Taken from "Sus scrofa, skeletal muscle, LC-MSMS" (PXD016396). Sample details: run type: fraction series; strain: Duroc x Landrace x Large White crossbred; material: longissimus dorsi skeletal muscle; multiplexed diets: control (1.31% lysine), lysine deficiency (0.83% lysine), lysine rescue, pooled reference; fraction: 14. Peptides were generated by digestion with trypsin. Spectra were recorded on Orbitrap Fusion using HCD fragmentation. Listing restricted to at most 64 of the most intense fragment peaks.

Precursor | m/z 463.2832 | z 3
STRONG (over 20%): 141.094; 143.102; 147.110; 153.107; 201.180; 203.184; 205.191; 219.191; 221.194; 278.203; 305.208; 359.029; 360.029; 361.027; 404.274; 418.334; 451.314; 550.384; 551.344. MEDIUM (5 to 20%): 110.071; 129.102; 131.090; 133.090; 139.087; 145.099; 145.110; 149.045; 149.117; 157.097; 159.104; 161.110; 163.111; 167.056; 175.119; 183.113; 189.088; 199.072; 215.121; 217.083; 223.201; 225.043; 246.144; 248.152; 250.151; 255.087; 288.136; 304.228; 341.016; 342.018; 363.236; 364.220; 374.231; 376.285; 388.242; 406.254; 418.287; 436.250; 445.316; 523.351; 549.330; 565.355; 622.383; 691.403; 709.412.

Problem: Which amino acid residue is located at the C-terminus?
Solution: Lysine (K)

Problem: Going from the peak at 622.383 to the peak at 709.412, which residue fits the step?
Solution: The peaks are 87.029 apart, matching serine (S) with residue mass 87.032.

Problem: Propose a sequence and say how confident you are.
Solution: [iTRAQ8plex]-VFASEVK[iTRAQ8plex]
Certainty: secure

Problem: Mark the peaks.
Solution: 451.314 is y1, 550.384 is y2, 404.274 is b1, 551.344 is b2, 622.383 is b3, 709.412 is b4, 691.403 is b4-H2O, 376.285 is a1, 523.351 is a2, 305.208 is cleaved tag

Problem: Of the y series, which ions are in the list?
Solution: y1 and y2.

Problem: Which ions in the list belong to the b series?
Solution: b1, b2, b3 and b4.

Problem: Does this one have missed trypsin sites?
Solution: Zero.